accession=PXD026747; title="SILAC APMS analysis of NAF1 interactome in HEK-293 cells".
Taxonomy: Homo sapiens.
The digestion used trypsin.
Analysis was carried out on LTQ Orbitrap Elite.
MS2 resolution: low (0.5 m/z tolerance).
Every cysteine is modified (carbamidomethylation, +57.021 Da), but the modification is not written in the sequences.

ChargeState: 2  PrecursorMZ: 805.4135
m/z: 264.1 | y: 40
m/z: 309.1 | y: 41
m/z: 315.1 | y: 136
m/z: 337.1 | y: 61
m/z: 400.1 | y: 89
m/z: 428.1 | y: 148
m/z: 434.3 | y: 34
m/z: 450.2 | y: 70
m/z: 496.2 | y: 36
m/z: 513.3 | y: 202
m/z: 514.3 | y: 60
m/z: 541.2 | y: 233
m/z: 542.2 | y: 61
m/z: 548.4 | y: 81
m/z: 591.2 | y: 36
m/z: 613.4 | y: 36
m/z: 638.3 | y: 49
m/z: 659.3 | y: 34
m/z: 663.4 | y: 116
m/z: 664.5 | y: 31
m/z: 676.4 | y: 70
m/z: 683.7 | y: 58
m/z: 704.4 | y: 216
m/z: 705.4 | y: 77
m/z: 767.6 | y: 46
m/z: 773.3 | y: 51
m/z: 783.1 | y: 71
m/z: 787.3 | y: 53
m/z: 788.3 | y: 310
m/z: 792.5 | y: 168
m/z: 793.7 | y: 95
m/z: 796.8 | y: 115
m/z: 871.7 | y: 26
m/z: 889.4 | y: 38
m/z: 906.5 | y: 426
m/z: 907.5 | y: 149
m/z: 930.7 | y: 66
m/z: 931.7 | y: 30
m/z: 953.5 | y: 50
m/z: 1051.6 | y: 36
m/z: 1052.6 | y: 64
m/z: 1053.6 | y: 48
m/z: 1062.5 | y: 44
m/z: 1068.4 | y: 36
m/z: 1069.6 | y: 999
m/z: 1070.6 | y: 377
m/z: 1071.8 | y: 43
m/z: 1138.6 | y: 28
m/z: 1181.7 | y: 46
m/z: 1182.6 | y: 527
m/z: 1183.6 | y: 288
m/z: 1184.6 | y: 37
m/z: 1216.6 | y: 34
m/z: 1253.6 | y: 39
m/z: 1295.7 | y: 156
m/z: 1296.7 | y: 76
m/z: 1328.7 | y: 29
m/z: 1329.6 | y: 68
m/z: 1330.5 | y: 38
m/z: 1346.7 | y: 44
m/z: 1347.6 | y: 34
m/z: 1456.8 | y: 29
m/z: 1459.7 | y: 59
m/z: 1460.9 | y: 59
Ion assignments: y2 264.1, b3 315.1, a4 400.1, b4 428.1, y4 434.3, a5 513.3, b5 541.2, b5 13C 542.2, y5 548.4, y6 663.4, y6 13C 664.5, a6 676.4, b6 704.4, b6 13C 705.4, y7 792.5, p-H2O^2 796.8, y8-NH3 889.4, y8 906.5, y8 13C 907.5, y9-NH3 1052.6, y9-NH3 13C 1053.6, b9 1062.5, y9 1069.6, y9 13C 1070.6, y10 1182.6, y10 13C 1183.6, b11-NH3 1216.6, y11 1295.7, y11 13C 1296.7, b12-H2O 1328.7, b12-NH3 1329.6, b12-NH3 13C 1330.5, b12 1346.7, b12 13C 1347.6, b13 1459.7
Possible identities:
1. GPCIIYNEDNGIIK[Label:2H(4)] (prob. 99%)
Molecular formula: C70H108[2H]4N18O23S
Theoretical neutral mass: 1608.8120 Da
Error: +0.3 ppm
Explained intensity: 76%
Backbone bonds with an ion: 10 of 13
From protein: Large ribosomal subunit protein uL4 (RPL4, P36578)
Order taken from the database: G1-C3, G11-I12